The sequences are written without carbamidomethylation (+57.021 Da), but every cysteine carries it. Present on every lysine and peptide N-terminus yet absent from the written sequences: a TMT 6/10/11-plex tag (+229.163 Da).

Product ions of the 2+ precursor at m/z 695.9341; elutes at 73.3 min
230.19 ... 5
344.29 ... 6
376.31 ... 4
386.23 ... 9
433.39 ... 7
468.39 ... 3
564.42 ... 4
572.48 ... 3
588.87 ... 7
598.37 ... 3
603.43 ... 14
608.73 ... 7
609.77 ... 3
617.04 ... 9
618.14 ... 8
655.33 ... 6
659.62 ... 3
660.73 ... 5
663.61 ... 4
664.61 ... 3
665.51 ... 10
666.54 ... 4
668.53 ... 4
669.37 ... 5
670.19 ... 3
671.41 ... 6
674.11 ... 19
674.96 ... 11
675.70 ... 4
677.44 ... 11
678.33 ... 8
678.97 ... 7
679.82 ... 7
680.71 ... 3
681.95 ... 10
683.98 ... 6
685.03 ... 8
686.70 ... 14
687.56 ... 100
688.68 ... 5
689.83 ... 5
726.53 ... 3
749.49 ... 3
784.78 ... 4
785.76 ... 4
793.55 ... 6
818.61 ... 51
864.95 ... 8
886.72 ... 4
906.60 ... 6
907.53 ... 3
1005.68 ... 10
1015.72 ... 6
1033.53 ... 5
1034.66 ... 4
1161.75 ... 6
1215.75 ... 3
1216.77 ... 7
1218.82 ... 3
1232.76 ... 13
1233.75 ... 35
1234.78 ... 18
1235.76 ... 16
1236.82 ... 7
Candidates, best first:
#1 RVIQTMGK (99%)
Modifications: only the fixed ones
Chemical formula: C55[13C]8H113N15[15N]2O15S
Explained intensity: 14%
Bond coverage: 7 of 7
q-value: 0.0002
Observed mass: 1389.854 Da
Fragment annotation: 376.31 is y1; 386.23 is b1; 433.39 is y2; 468.39 is b2-NH3; 564.42 is y3; 598.37 is b3; 665.51 is y4; 666.54 is y4 M+1; 726.53 is b4; 793.55 is y5; 906.60 is y6; 907.53 is y6 M+1; 1005.68 is y7; 1015.72 is b7

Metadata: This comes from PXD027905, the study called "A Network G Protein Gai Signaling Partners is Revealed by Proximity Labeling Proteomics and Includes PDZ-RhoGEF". The sample comes from Homo sapiens. Proteolysis: trypsin. Instrument: Orbitrap Fusion (fragmentation by CID). The fragment scans are low resolution (about ±0.5 m/z).